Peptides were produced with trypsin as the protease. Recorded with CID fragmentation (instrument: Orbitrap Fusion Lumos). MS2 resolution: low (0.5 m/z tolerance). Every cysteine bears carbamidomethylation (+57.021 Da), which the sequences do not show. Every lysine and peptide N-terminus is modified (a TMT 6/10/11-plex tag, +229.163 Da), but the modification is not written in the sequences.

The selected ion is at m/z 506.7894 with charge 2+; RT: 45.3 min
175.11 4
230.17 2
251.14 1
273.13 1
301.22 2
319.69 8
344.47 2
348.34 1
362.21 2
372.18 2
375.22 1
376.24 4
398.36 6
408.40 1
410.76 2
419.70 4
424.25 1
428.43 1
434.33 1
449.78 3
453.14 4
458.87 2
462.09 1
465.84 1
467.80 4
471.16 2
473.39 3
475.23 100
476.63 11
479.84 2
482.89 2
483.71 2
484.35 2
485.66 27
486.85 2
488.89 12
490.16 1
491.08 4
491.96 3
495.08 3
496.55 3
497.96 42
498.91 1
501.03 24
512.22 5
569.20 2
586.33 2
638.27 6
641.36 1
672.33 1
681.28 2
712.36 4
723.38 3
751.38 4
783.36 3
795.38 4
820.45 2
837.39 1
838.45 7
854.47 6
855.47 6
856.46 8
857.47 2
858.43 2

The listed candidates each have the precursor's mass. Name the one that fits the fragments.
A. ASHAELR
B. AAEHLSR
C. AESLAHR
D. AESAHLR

It is B, AAEHLSR.

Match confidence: high, 98%
Marked peaks: 175.11 is y1 | 301.22 is b1 | 319.69 is b4^2 | 372.18 is b2 | 473.39 is a3 | 497.96 is parent-18^2 | 512.22 is y4 | 638.27 is b4 | 712.36 is y6 | 723.38 is a5 | 751.38 is b5 | 838.45 is b6